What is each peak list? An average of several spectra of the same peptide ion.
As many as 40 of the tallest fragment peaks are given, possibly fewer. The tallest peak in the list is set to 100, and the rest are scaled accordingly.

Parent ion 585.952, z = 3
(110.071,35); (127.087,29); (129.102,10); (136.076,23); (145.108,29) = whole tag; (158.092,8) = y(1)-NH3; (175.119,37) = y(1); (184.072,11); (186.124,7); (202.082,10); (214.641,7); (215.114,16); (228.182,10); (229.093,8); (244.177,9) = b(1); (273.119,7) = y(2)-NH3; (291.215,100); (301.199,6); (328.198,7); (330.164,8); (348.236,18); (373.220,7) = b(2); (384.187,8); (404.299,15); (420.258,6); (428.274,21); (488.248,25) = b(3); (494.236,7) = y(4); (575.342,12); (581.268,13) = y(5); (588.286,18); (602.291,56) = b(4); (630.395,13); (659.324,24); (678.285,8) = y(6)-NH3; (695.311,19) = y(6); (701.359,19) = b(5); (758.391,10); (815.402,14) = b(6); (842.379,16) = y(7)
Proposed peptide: [iTRAQ4plex]-VEDNVNVFNSGFDR (99%)
Modified residues: an iTRAQ 4-plex tag on the N-terminus; Molecular formula: C73[13C]3H114N21[15N]O26; Taxon: Plasmodium falciparum

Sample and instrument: Species sampled: Plasmodium falciparum. The peptide ions were fragmented by HCD.